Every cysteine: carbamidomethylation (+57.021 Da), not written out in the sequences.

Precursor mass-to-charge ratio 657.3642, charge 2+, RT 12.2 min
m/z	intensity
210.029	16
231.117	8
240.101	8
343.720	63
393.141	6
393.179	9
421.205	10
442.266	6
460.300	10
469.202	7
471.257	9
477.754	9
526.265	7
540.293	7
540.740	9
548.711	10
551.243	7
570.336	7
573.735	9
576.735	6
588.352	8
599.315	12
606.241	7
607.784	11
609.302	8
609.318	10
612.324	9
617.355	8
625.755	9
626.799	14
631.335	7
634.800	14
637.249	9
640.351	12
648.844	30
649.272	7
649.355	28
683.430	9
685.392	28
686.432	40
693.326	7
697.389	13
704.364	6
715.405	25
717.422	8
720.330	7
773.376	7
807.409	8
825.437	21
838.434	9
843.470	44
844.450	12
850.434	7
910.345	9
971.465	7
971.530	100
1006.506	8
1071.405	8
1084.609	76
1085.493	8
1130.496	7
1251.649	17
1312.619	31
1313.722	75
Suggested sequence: TQIQQQQLQAK
Assignment confidence: high, 90%
Formula: C55H96N18O19; Monoisotopic mass: 1312.7099 Da; Share of listed intensity explained: 38%; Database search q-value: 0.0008; Protein: Uncharacterized protein (CHLRE_05g247950v5, A8I5S5); Residues: 115-125; Species: Chlamydomonas reinhardtii
Interpreted peaks: 442.266 [y_4-NH3]; 471.257 [b_4]; 477.754 [y_8-NH3++]; 599.315 [b_5]; 648.844 [prec-NH3++]; 715.405 [y_6]; 843.470 [y_7]; 971.530 [y_8]; 1084.609 [y_9]; 1313.722 [prec]

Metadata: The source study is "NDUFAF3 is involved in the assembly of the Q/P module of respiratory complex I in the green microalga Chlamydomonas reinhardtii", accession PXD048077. The sample analysed here came from Chlamydomonas reinhardtii. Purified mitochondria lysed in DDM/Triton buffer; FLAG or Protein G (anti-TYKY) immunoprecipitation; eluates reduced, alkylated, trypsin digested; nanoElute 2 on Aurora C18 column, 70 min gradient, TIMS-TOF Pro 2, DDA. Sample details: material: purified mitochondria; extract: immunoprecipitation eluate. The proteins were cleaved with trypsin. Recorded on Q Exactive.